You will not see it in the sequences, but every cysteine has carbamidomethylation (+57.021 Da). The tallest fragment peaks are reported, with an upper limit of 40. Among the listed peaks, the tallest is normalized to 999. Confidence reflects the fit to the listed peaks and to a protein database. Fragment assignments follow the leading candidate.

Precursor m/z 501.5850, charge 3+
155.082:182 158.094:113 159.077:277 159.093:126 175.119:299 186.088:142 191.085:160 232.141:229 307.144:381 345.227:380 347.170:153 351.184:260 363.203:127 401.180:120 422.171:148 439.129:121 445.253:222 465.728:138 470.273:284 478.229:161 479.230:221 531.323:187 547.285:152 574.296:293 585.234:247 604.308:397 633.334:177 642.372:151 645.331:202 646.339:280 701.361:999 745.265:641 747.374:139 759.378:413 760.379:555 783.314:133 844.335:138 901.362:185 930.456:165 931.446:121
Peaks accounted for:
mz,ion
175.119,y1 +R
345.227,y3 +GI
547.285,y5 +SD
604.308,y6 +G
701.361,y7 +P
351.184,y7^2+
158.094,y1-NH3
401.180,SQGQ internal
Peptide call: KISQGQCPGSDGIR (0.90)
Modified residues: only the fixed ones
Intensity explained: 28%
Organism: Bombyx mori
Neutral mass: 1501.733 Da
Residues the ladder does not order: K1-C7, S10-D11, G12-I13
Looks chimeric with: TGVCYDCK/2 at m/z 501.71, with b2 159.077, y2 307.144, y3 422.171, y4 585.234, y5 745.265, y6 844.335, y7 901.362

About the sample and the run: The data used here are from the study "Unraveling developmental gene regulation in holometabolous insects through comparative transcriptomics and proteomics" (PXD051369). Source organism: Bombyx mori. Recorded for this sample: material: whole animal; time: pupa, day 3 post-pupation; stage: pupa. Proteolytic enzyme: trypsin. The mass spectrometer used was Orbitrap Exploris 480, with HCD as the fragmentation method.